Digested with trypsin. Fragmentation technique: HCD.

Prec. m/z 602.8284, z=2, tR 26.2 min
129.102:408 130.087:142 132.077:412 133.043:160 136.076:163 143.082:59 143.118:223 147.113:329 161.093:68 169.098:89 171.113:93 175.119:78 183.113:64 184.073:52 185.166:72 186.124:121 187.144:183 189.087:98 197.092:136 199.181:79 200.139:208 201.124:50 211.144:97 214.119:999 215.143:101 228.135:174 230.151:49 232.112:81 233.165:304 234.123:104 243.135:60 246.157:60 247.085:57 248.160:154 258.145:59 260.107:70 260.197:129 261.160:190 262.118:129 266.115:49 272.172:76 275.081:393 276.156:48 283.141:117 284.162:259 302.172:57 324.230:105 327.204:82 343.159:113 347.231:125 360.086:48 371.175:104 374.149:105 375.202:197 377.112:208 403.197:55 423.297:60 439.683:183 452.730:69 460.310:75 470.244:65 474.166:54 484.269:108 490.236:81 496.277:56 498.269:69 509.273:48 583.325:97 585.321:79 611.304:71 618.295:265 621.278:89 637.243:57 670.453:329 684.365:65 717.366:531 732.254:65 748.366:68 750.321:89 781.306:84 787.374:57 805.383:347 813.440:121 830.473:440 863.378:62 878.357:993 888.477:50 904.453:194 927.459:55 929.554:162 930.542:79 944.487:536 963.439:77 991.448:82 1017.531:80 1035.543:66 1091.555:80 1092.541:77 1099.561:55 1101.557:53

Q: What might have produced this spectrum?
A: IFNIVQNNSR
Conf.: 99%

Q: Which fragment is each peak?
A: y1 at 175.119, y4 at 490.236, y5 at 618.295, y6 at 717.366, y8 at 944.487, y9 at 1091.555, b2 at 261.160, b3 at 375.202, y8-NH3 at 927.459, a2 at 233.165
Probable second peptide in the scan: STLVGHDTFTK (2+, m/z 603.31): y1 at 147.113, b2 at 189.087, y2 at 248.160, b3 at 302.172, y4 at 496.277, y5 at 611.304, y6 at 748.366, y7 at 805.383, y8 at 904.453, y9 at 1017.531